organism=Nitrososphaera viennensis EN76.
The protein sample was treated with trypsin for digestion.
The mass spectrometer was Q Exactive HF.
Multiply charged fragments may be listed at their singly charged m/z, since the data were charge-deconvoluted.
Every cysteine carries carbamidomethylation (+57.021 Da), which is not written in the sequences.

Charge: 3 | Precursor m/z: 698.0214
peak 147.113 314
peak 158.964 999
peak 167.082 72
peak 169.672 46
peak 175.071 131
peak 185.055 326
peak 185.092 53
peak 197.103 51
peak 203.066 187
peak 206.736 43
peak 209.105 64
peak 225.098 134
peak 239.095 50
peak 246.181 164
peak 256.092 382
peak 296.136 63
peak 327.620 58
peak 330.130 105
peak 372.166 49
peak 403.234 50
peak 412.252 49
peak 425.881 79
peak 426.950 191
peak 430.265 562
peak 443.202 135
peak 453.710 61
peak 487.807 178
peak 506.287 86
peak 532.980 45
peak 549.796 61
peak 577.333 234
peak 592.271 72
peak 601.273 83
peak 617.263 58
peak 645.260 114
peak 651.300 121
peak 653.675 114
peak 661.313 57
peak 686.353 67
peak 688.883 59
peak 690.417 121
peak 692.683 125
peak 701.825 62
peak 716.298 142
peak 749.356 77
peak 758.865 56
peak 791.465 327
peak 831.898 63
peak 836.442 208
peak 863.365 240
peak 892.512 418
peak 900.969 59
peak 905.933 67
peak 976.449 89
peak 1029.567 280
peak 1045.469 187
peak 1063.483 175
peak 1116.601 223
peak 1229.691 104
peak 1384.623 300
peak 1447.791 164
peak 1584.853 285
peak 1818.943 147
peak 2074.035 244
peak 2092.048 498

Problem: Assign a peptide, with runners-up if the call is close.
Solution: DSAFSHAFISHTTIFPSVK
Estimated confidence: very strong
Alternatives: n/a

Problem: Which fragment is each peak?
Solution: 147.113: y1+ | 167.082: internal PS-H2O | 175.071: a2+ | 185.055: b2-H2O+ | 185.092: internal PS | 197.103: internal SH-CO | 203.066: b2+ | 209.105: internal HA | 225.098: internal SH | 246.181: y2+ | 256.092: b3-H2O+ | 296.136: internal SHA | 372.166: internal FSH | 412.252: y4-H2O+ | 430.265: y4+ | 443.202: internal AFSH | 506.287: y9-H2O++ | 549.796: y10-H2O++ | 577.333: y5+ | 617.263: a6+ | 645.260: b6+ | 651.300: b12++ | 688.883: y12++ | 690.417: y6+ | 701.825: b13++ | 716.298: b7+ | 749.356: b14-H2O++ | 791.465: y7+ | 831.898: b15++ | 836.442: y15++ | 863.365: b8+ | 892.512: y8+ | 900.969: y16-H2O++ | 976.449: b9+ | 1029.567: y9+ | 1045.469: b10-H2O+ | 1063.483: b10+ | 1116.601: y10+ | 1229.691: y11+ | 1384.623: b13-H2O+ | 1447.791: y13+ | 1584.853: y14+ | 1818.943: y16+ | 2092.048: precursor+

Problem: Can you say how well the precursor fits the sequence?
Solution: Calculation gives m/z 698.0215, hence an error of -0.1 ppm.

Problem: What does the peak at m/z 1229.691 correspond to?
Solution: m/z 1229.691 is y11+: the last 11 residues (ISHTTIFPSVK), charge 1+.